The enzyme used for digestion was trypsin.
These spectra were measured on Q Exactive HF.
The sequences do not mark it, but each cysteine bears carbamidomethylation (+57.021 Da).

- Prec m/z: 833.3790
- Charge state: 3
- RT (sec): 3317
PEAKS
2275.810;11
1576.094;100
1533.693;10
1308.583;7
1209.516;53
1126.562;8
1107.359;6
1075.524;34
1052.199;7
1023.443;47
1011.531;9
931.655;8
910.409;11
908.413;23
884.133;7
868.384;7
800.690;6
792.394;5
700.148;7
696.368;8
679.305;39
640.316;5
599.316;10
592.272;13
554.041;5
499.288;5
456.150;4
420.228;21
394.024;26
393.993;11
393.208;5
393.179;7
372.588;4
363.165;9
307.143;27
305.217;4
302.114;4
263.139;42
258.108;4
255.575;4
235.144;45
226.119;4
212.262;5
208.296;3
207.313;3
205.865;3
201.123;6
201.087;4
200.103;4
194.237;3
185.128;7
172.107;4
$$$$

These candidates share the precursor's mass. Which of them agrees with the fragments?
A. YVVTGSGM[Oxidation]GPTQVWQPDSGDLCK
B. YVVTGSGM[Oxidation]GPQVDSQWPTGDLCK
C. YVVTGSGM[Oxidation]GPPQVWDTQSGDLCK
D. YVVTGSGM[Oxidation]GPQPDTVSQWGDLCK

C; YVVTGSGM[Oxidation]GPPQVWDTQSGDLCK. Tally of matched b and y ions: 7 for A, 6 for B, 11 for C and 7 for D.

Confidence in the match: secure, 99%
Peak identities:
- int VT, 201.123
- int PQ, 226.119
- a2, 235.144
- b2, 263.139
- int WD, 302.114
- y2, 307.143
- y3, 420.228
- y5, 592.272
- y6, 679.305
- b9, 868.384
- y8, 908.413
- y9, 1023.443
- y10, 1209.516
- y11, 1308.583
- y13, 1533.693